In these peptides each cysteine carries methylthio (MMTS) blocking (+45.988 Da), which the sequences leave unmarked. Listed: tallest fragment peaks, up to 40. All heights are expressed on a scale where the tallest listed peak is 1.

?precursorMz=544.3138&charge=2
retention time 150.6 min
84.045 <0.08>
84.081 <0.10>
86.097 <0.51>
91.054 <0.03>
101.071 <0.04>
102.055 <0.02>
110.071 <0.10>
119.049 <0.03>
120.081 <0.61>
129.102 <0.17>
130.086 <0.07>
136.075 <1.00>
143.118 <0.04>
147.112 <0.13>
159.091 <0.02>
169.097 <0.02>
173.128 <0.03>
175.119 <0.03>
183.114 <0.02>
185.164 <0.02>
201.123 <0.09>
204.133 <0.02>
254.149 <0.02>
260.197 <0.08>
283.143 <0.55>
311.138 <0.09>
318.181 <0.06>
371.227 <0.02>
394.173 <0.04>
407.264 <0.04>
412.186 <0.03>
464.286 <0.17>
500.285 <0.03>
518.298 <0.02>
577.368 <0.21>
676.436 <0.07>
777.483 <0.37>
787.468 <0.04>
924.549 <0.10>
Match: YFTVIGFIK [near certain, 99%]
Formula: C56H82N10O12
Calculated monoisotopic mass: 1086.6114 Da
Intensity explained: 89%
Cleavages seen: 8 of 8
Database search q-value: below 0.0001
From protein: Nuclear cap-binding protein complex subunit 1 (STO1, P34160)
Position in protein: 809-817
Order taken from the database: none
Peak labels: 84.08 [imm K-NH3], 86.10 [imm L/I], 120.08 [imm F], 129.10 [y_1-H2O], 130.09 [y_1-NH3], 136.08 [imm Y], 147.11 [y_1], 173.13 [int TV-CO], 183.11 [int TV-H2O], 201.12 [int TV], 260.20 [y_2], 283.14 [a_2], 311.14 [b_2], 318.18 [int IGF], 371.23 [int TVIG], 394.17 [b_3-H2O], 407.26 [y_3], 412.19 [b_3], 464.29 [y_4], 577.37 [y_5], 676.44 [y_6], 777.48 [y_7], 924.55 [y_8]

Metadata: The sample comes from Saccharomyces cerevisiae. The peptides result from digestion with trypsin. Measurements were performed with Q Exactive as the instrument.